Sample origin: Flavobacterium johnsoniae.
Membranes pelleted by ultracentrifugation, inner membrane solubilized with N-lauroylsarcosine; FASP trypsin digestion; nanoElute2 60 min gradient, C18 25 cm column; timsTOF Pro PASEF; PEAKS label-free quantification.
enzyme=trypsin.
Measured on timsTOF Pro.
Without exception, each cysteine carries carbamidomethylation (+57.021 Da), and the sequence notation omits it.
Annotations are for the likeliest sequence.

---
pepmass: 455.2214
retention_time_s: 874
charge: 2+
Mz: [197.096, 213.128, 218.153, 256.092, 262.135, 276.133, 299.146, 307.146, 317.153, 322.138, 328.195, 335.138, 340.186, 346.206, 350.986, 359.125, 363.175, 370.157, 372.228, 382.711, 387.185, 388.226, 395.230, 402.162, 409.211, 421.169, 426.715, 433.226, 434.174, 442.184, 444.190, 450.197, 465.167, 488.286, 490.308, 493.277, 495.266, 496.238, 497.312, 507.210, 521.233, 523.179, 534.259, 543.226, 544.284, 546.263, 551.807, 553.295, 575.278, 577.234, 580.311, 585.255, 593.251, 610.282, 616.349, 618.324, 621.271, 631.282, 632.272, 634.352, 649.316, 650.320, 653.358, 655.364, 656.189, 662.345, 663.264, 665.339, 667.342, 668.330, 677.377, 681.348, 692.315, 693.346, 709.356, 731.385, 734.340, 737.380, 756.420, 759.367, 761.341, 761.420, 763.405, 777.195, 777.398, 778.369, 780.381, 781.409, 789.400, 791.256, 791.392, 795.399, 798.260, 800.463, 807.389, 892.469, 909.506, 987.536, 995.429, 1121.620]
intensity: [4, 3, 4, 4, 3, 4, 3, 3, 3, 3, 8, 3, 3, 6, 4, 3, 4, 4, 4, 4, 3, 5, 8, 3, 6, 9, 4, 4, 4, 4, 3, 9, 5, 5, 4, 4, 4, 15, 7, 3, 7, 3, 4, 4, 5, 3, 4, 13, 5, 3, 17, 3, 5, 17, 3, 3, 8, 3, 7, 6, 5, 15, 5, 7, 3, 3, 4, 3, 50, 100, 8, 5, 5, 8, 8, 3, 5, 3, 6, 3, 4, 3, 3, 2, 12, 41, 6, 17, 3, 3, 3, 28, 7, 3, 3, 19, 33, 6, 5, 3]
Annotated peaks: 262.135 -> y2 +DK | 409.211 -> y3 +F | 496.238 -> y4 +S | 610.282 -> y5 +N | 709.356 -> y6 +V | 780.381 -> y7 +A | 593.251 -> y5-NH3 | 692.315 -> y6-NH3 | 631.282 -> b6-NH3
Candidate: EAVNSFDK
Match probability: 90%
Other contenders: none
Modifications: none
Chemical formula: C39H60N10O15
Precursor mass error: +4.7 ppm
Bond coverage: 6 of 7
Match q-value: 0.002
Taxon: Flavobacterium johnsoniae
Precursor neutral mass: 908.428 Da
Order not fixed by the main ion series: D7-K8
Looks chimeric with: IQSSFQAK [z=2] - 346.206 -> y3 | 493.277 -> y4 | 580.311 -> y5 | 667.342 -> y6 | 795.399 -> y7